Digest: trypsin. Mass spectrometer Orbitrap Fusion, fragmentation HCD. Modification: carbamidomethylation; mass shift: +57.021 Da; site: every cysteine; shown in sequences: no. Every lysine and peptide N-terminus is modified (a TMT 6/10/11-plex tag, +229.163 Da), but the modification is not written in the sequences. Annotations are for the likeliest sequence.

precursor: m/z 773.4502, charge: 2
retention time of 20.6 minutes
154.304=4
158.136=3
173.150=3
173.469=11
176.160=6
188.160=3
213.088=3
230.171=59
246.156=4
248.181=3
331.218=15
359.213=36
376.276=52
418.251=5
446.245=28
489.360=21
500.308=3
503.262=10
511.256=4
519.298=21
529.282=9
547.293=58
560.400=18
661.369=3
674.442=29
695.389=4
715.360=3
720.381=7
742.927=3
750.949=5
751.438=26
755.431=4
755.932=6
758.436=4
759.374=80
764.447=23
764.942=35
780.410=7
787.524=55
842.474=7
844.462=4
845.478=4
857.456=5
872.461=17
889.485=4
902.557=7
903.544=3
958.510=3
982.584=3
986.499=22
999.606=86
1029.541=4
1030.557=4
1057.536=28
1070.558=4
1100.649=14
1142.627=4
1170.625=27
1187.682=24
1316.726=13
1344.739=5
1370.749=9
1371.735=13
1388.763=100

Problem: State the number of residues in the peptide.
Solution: 10 residues long.

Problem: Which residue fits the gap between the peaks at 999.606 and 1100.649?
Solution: Here the gap is 101.043, a match for threonine (T) with its residue mass of 101.048.

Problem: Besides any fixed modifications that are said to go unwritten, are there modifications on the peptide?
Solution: No.

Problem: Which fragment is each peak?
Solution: y1 (376.276) | y2 (489.360) | y3 (560.400) | y4 (674.442) | y5 (787.524) | y6 (902.557) | y7 (999.606) | y7^2 (500.308) | y8 (1100.649) | y9 (1187.682) | b1 (359.213) | b2 (446.245) | b3 (547.293) | b5 (759.374) | b6 (872.461) | b7 (986.499) | b8 (1057.536) | b9 (1170.625) | y7-17 (982.584) | b3-18 (529.282) | a1 (331.218) | a2 (418.251) | a3 (519.298) | a6 (844.462) | a7 (958.510) | a8 (1029.541) | a9 (1142.627) | p-18^2 (764.447) | p-17^2 (764.942) | PD internal (213.088) | PDINA internal (511.256) | whole tag (230.171)

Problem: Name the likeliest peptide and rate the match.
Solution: ESTPDINALK
Certainty: 0.99

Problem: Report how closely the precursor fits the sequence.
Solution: m/z (calc) = 773.4481; error = +2.8 ppm.

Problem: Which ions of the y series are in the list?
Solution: y1, y2, y3, y4, y5, y6, y7, y8 and y9.

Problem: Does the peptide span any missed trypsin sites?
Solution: No site was missed.